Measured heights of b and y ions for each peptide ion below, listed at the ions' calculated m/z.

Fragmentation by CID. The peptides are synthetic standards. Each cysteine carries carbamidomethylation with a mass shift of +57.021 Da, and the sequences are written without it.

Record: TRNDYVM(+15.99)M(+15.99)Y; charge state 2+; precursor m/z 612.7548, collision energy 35
1123.455 1 y8;
1043.428 10 b8;
967.354 9 y7;
896.393 77 b7;
853.311 2 y6;
749.358 100 b6;
738.284 8 y5;
650.289 39 b5;
575.220 28 y4;
562.231 1 y8^2+;
522.218 75 b8^2+;
487.226 14 b4;
476.152 81 y3;
448.700 9 b7^2+;
375.182 37 b6^2+;
372.199 2 b3;
329.117 41 y2;
258.156 4 b2;
244.117 1 b4^2+;
182.081 2 y1

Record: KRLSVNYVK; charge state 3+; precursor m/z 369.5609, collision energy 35
861.494 1 b7;
822.472 1 y7;
709.388 2 y6;
698.431 3 b6;
622.356 9 y5;
584.388 5 b5;
523.287 94 y4;
489.790 100 y8^2+;
485.319 3 b4;
480.785 35 b8^2+;
431.251 23 b7^2+;
411.740 8 y7^2+;
409.245 53 y3;
398.287 4 b3;
311.682 18 y5^2+;
292.698 10 b5^2+;
285.203 4 b2;
262.147 20 y4^2+;
246.181 17 y2;
243.163 4 b4^2+;
205.126 5 y3^2+;
147.113 45 y1;
143.105 2 b2^2+

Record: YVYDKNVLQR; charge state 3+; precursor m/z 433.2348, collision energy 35
1035.558 1 y8;
995.520 1 b8;
882.436 1 b7;
872.495 1 y7;
783.367 1 b6;
757.468 1 y6;
669.324 1 b5;
629.373 1 y5;
567.817 3 y9^2+;
562.293 1 b9^2+;
541.229 1 b4;
518.283 100 y8^2+;
515.330 1 y4;
498.263 1 b8^2+;
441.721 1 b7^2+;
436.751 1 y7^2+;
426.202 1 b3;
416.262 6 y3;
392.187 1 b6^2+;
379.238 2 y6^2+;
335.166 1 b5^2+;
315.190 1 y5^2+;
303.178 3 y2;
263.139 11 b2;
258.169 1 y4^2+;
208.634 1 y3^2+;
175.119 1 y1;
152.092 1 y2^2+

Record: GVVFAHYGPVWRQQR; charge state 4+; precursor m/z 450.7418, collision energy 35
831.415 1 b8;
822.431 1 y13^2+;
813.420 1 b14^2+;
774.393 1 b7;
773.417 5 y5;
699.363 6 y11^2+;
685.362 1 b12^2+;
663.844 2 y10^2+;
611.330 3 b6;
607.311 1 b11^2+;
595.315 15 y9^2+;
587.337 1 y4;
581.646 1 y14^3+;
548.623 15 y13^3+;
542.616 3 b14^3+;
514.272 7 b10^2+;
513.783 7 y8^2+;
499.930 1 b13^3+;
485.272 11 y7^2+;
474.271 14 b5;
466.578 1 y11^3+;
457.244 1 b12^3+;
442.899 19 y10^3+;
436.746 18 y6^2+;
431.236 5 y3;
416.211 8 b8^2+;
403.234 9 b4;
397.212 2 y9^3+;
387.212 11 y5^2+;
342.858 1 y8^3+;
323.851 1 y7^3+;
306.169 8 b6^2+;
303.178 1 y2;
294.172 2 y4^2+;
291.500 1 y6^3+;
258.477 2 y5^3+;
256.166 37 b3;
216.122 1 y3^2+;
175.119 4 y1;
157.097 100 b2

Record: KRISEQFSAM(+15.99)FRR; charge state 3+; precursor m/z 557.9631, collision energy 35
1274.595 1 y10;
1194.594 1 b10;
1187.563 1 y9;
1047.558 1 b9;
976.521 2 b8;
930.461 5 y7;
889.489 7 b7;
783.393 5 y6;
772.394 52 y12^2+;
749.385 36 b12^2+;
742.421 17 b6;
696.361 13 y5;
694.343 43 y11^2+;
671.335 12 b11^2+;
637.801 9 y10^2+;
625.324 10 y4;
614.362 37 b5;
594.285 5 y9^2+;
529.764 100 y8^2+;
524.283 17 b9^2+;
488.764 17 b8^2+;
478.288 20 y3;
465.734 38 y7^2+;
445.248 14 b7^2+;
398.287 6 b3;
392.200 3 y6^2+;
348.684 4 y5^2+;
331.220 8 y2;
313.166 6 y4^2+;
285.203 12 b2;
243.163 6 b4^2+;
239.648 5 y3^2+;
175.119 22 y1;
166.114 1 y2^2+

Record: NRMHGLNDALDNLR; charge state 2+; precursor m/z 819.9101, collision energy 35
1464.701 6 b13;
1368.669 8 y12;
1351.617 4 b12;
1237.628 63 y11;
1237.574 63 b11;
1122.547 4 b10;
1100.569 11 y10;
1043.548 2 y9;
1009.463 3 b9;
938.426 85 b8;
930.464 5 y8;
823.399 1 b7;
816.421 1 y7;
732.854 6 b13^2+;
709.356 5 b6;
701.394 100 y6;
684.838 5 y12^2+;
676.312 8 b12^2+;
630.357 2 y5;
619.318 8 y11^2+;
619.291 8 b11^2+;
596.272 2 b5;
539.251 8 b4;
522.278 3 y9^2+;
517.273 4 y4;
505.235 4 b9^2+;
469.717 1 b8^2+;
412.203 4 b7^2+;
402.246 56 y3;
402.192 56 b3;
288.203 2 y2;
271.151 4 b2

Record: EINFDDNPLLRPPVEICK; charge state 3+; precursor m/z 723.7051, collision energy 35
1327.664 1 b11;
1224.713 1 y10;
1171.563 3 b10;
1111.629 1 y9;
1058.479 1 b9;
1020.533 1 y17^2+;
1012.001 1 b17^2+;
998.545 1 y8;
945.395 1 b8;
931.986 1 b16^2+;
875.444 1 b15^2+;
848.342 2 b7;
842.444 39 y7;
810.923 1 b14^2+;
761.388 4 b13^2+;
745.391 5 y6;
734.299 1 b6;
718.408 2 y12^2+;
712.862 23 b12^2+;
664.336 5 b11^2+;
661.387 100 y11^2+;
648.339 1 y5;
619.272 19 b5;
612.860 5 y10^2+;
556.318 24 y9^2+;
549.270 4 y4;
504.245 6 b4;
499.776 94 y8^2+;
421.726 16 y7^2+;
420.228 3 y3;
373.199 1 y6^2+;
357.177 6 b3;
307.143 2 y2;
243.134 4 b2

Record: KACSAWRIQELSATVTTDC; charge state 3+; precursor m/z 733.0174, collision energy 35
1501.758 1 b13;
1493.726 1 y13;
1343.689 1 b11;
1337.625 1 y12;
1230.605 1 b10;
1224.541 1 y11;
1101.562 1 b9;
1096.483 1 y10;
1034.975 3 y18^2+;
1010.002 79 b18^2+;
999.456 1 y17^2+;
973.504 1 b8;
967.440 4 y9;
952.488 43 b17^2+;
901.965 54 b16^2+;
875.925 2 y15^2+;
860.420 1 b7;
854.356 6 y8;
851.441 100 b15^2+;
840.406 1 y14^2+;
801.906 22 b14^2+;
767.324 3 y7;
751.383 13 b13^2+;
747.367 1 y13^2+;
715.864 16 b12^2+;
704.318 4 b6;
696.287 6 y6;
672.348 15 b11^2+;
595.239 8 y5;
551.285 4 b9^2+;
518.239 1 b5;
496.171 26 y4;
487.255 1 b8^2+;
447.202 1 b4;
430.713 2 b7^2+;
395.123 7 y3;
360.170 1 b3;
294.075 13 y2;
224.105 1 b4^2+

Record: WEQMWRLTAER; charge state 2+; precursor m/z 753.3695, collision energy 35
1331.620 49 b10;
1319.652 1 y10;
1202.578 6 b9;
1190.610 1 y9;
1131.540 8 b8;
1062.551 1 y8;
1030.493 5 b7;
931.511 1 y7;
917.409 11 b6;
761.308 1 b5;
745.432 11 y6;
660.330 6 y10^2+;
601.792 1 b9^2+;
595.809 100 y9^2+;
589.330 21 y5;
575.228 3 b4;
566.274 1 b8^2+;
531.779 3 y8^2+;
515.750 1 b7^2+;
476.246 9 y4;
466.259 2 y7^2+;
459.208 2 b6^2+;
444.188 6 b3;
375.199 3 y3;
373.219 1 y6^2+;
316.129 5 b2;
304.162 1 y2;
295.169 1 y5^2+

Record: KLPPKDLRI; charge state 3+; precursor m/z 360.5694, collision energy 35
838.515 1 y7;
741.462 2 y6;
679.414 1 b6;
644.409 1 y5;
564.387 1 b5;
516.314 20 y4;
476.303 26 y8^2+;
474.803 1 b8^2+;
436.292 1 b4;
419.761 100 y7^2+;
401.287 10 y3;
396.753 1 b7^2+;
371.235 3 y6^2+;
340.211 3 b6^2+;
339.239 1 b3;
288.203 3 y2;
282.697 2 b5^2+;
258.661 2 y4^2+;
242.186 2 b2;
201.147 1 y3^2+;
170.123 1 b3^2+;
132.102 1 y1

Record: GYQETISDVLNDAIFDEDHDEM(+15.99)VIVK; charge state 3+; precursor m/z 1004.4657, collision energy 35
1791.811 1 y15;
1676.784 1 y14;
1666.796 1 b15;
1605.746 1 y13;
1519.728 2 b14;
1492.662 1 y12;
1477.684 1 y25^2+;
1433.142 2 b25^2+;
1406.643 1 b13;
1396.153 1 y24^2+;
1383.608 2 b24^2+;
1345.594 2 y11;
1335.606 2 b12;
1332.123 15 y23^2+;
1327.066 2 b23^2+;
1277.532 5 b22^2+;
1267.602 23 y22^2+;
1230.567 4 y10;
1220.579 6 b11;
1217.078 26 y21^2+;
1160.536 100 y20^2+;
1139.493 1 b20^2+;
1117.020 33 y19^2+;
1106.536 5 b10;
1101.525 3 y9;
1081.979 4 b19^2+;
1059.507 17 y18^2+;
1009.972 3 y17^2+;
993.452 10 b9;
986.498 31 y8;
953.430 31 y16^2+;
896.409 6 y15^2+;
894.384 4 b8;
849.439 4 y7;
838.895 3 y14^2+;
803.377 5 y13^2+;
779.357 4 b7;
746.835 4 y12^2+;
734.412 3 y6;
692.325 6 b6;
673.301 3 y11^2+;
605.369 1 y5;
579.241 3 b5;
551.266 1 y9^2+;
478.193 2 b4;
458.334 1 y4;
425.223 1 y7^2+;
359.265 1 y3;
349.151 2 b3;
303.188 1 y5^2+

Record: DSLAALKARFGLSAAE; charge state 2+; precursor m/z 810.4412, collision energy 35
1472.822 1 b15;
1417.816 1 y14;
1401.785 2 b14;
1330.748 1 b13;
1304.732 3 y13;
1243.716 6 b12;
1233.695 6 y12;
1162.658 9 y11;
1130.632 5 b11;
1073.610 5 b10;
1049.574 17 y10;
926.542 10 b9;
921.479 25 y9;
850.442 8 y8;
770.441 14 b8;
752.928 36 y15^2+;
736.915 100 b15^2+;
709.412 12 y14^2+;
701.396 13 b14^2+;
699.404 7 b7;
694.341 10 y7;
665.878 9 b13^2+;
652.870 10 y13^2+;
622.362 13 b12^2+;
617.351 5 y12^2+;
571.309 6 b6;
547.272 4 y6;
537.309 2 b10^2+;
525.291 3 y10^2+;
490.251 2 y5;
461.243 3 y9^2+;
458.225 7 b5;
387.187 4 b4;
377.167 1 y4;
316.150 4 b3;
290.135 1 y3